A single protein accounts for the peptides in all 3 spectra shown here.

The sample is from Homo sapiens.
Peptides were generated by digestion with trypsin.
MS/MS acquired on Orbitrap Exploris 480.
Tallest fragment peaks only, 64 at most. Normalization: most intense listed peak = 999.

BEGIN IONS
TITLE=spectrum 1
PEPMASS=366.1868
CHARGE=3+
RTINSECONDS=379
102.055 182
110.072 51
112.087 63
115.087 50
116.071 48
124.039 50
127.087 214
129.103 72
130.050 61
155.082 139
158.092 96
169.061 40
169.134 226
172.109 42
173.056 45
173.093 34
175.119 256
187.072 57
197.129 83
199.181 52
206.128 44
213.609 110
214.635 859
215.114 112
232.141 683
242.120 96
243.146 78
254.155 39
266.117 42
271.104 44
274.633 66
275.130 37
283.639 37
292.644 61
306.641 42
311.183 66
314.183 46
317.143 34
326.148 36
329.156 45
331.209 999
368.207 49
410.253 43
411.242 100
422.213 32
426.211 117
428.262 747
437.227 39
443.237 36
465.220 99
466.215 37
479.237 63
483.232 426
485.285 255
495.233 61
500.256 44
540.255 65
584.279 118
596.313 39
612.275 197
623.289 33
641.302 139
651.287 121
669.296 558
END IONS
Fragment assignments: 175.119 is y1, 232.141 is y2, 331.209 is y3, 428.262 is y4, 214.635 is y4++, 485.285 is y5, 243.146 is y5++, 155.082 is b2, 311.183 is b3, 368.207 is b4, 483.232 is b5, 242.120 is b5++, 612.275 is b6, 306.641 is b6++, 669.296 is b7, 158.092 is y1-NH3, 215.114 is y2-NH3, 314.183 is y3-NH3, 410.253 is y4-H2O, 465.220 is b5-H2O, 651.287 is b7-H2O, 326.148 is b7-H2O++, 127.087 is a2, 584.279 is a6, 641.302 is a7, 169.134 is PV-CO internal, 173.056 is GD internal, 187.072 is Q[Deamidated]G internal, 197.129 is PV internal, 329.156 is RGD internal, 426.211 is PRGD internal, 112.087 is imm(R-NH3)
Peptide call: GPRGDQ[Deamidated]GPVGR
Confidence in the match: 99%

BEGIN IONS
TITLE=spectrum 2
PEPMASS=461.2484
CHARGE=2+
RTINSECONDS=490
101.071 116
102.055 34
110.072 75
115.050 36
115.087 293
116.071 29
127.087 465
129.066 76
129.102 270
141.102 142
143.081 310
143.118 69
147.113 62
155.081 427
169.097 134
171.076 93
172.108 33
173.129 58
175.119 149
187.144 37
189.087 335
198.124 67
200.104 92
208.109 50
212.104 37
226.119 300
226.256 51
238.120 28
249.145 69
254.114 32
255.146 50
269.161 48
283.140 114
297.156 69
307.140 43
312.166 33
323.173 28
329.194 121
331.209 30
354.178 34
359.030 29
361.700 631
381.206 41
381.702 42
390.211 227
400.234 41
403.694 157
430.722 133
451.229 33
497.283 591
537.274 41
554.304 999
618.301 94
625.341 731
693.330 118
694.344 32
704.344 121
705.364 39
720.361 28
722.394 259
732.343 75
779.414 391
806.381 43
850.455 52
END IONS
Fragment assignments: 175.119 is y1, 329.194 is y3, 400.234 is y4, 497.283 is y5, 249.145 is y5++, 554.304 is y6, 625.341 is y7, 722.394 is y8, 361.700 is y8++, 779.414 is y9, 390.211 is y9++, 850.455 is y10, 143.081 is b2, 200.104 is b3, 297.156 is b4, 255.146 is y2-NH3, 312.166 is y3-NH3, 537.274 is y6-NH3, 705.364 is y8-NH3, 381.702 is y9-NH3++, 115.087 is a2, 172.108 is a3, 269.161 is a4, 101.071 is AG-CO internal, 127.087 is GP-CO internal, 129.066 is AG internal, 141.102 is PA-CO internal, 155.081 is GP internal, 169.097 is PA internal, 226.119 is AGP internal, 283.140 is GPAG internal, 323.173 is PAGP internal, 451.229 is PAGPAG internal
Peptide call: AAGPAGPAGPR
Confidence in the match: 99%

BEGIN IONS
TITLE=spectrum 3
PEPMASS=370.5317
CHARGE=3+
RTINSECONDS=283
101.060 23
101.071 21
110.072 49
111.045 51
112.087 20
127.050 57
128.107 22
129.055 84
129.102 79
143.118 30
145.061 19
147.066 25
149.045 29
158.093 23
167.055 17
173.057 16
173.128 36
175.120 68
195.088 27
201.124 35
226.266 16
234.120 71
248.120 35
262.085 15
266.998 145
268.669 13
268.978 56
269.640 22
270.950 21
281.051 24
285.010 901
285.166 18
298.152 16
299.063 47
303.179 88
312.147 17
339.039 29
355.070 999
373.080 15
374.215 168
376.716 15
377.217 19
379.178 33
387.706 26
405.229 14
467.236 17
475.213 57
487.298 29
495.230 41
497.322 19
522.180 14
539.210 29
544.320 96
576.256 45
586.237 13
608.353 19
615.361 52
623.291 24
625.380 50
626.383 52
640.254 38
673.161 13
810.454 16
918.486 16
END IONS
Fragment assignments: 175.120 is y1, 303.179 is y3, 374.215 is y4, 487.298 is y5, 544.320 is y6, 615.361 is y7, 376.716 is y8++, 405.229 is y9++, 173.057 is b2, 495.230 is b5, 248.120 is b5++, 623.291 is b7, 312.147 is b7++, 158.093 is y1-NH3, 285.166 is y3-H2O, 145.061 is a2, 467.236 is a5, 110.072 is imm(H), 112.087 is imm(R-NH3)
Peptide call: GDKGHAGLAGAR
Confidence in the match: 99%

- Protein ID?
  Collagen alpha-2(I) chain (COL1A2, P08123).

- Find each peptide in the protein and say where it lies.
  GDKGHAGLAGAR (508-519), AAGPAGPAGPR (698-708), GPRGDQGPVGR (820-830).

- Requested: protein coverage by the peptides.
  They cover 34 of 1366 residues (2%).